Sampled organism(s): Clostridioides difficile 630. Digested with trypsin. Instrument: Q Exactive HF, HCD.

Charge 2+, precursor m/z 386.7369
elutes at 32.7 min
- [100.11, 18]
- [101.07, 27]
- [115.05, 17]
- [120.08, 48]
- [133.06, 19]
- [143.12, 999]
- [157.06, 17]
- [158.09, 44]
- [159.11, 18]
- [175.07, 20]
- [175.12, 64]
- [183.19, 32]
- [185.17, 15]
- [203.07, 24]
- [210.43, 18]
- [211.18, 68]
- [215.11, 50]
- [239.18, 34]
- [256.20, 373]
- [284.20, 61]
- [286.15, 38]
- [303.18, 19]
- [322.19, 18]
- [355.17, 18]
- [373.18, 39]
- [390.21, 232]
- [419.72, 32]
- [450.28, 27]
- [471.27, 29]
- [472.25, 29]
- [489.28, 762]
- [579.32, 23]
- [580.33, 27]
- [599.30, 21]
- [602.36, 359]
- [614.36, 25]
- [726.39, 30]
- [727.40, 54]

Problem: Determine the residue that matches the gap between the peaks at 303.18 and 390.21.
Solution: Observed 87.03, residue mass 87.03, matched to serine (S).

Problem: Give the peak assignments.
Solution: a2 = 143.12 | y1-NH3 = 158.09 | y1 = 175.12 | y2-NH3 = 215.11 | a3 = 256.20 | b3 = 284.20 | y3-NH3 = 286.15 | y3 = 303.18 | y4-NH3 = 373.18 | y4 = 390.21 | y5-H2O = 471.27 | y5-NH3 = 472.25 | y5 = 489.28 | y6 = 602.36

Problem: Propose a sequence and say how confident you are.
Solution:
- GIIVSAGR | near certain, 99%

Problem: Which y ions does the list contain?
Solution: y1, y3, y4, y5 and y6.

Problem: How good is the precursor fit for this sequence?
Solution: The calculated m/z comes out at 386.7374, for an error of -1.3 ppm.

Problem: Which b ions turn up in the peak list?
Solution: b3.